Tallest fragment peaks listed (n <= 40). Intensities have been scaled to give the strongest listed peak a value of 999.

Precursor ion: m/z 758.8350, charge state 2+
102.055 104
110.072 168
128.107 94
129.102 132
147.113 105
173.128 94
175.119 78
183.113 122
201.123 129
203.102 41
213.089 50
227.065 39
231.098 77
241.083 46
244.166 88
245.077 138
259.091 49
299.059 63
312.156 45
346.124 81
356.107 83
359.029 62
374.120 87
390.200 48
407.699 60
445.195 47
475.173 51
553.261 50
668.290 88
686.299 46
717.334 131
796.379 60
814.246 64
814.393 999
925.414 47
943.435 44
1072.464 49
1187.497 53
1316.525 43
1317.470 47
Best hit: VTEDEEPPTEQDK [0.99]
Elemental formula: C62H97N15O29; Calculated mass: 1515.6577 Da; Explained intensity: 80%; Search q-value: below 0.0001; Source protein: Importin-11 (IPO11, Q9UI26)
Annotated peaks:
102.055 104 imm E
110.072 168 n/a
128.107 94 n/a
129.102 132 y(1)-H2O
147.113 105 y(1)
173.128 94 a(2)
175.119 78 n/a
183.113 122 b(2)-H2O
201.123 129 b(2)
203.102 41 internal TE-CO
213.089 50 internal TE-H2O
227.065 39 internal ED-H2O
231.098 77 internal TE
241.083 46 internal EE-H2O
244.166 88 n/a
245.077 138 internal ED
259.091 49 internal EE
299.059 63 n/a
312.156 45 b(3)-H2O
346.124 81 internal TED
356.107 83 internal EDE-H2O
359.029 62 n/a
374.120 87 internal EDE
390.200 48 y(3)
407.699 60 y(7)++
445.195 47 b(4)
475.173 51 n/a
553.261 50 internal PPTEQ
668.290 88 internal PPTEQD
686.299 46 n/a
717.334 131 y(6)
796.379 60 y(7)-H2O
814.246 64 n/a
814.393 999 y(7)
925.414 47 y(8)-H2O
943.435 44 y(8)
1072.464 49 y(9)
1187.497 53 y(10)
1316.525 43 y(11)
1317.470 47 n/a

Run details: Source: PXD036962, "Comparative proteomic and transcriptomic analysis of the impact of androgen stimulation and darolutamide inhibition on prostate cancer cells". Source species: Homo sapiens. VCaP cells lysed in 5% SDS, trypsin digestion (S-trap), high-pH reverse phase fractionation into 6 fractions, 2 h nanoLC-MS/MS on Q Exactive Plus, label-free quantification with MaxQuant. Recorded for this sample: strain: VCaP; material: prostate cancer cell line. enzyme=trypsin. The fragmentation method was HCD, and the measurements were made on Q Exactive Plus.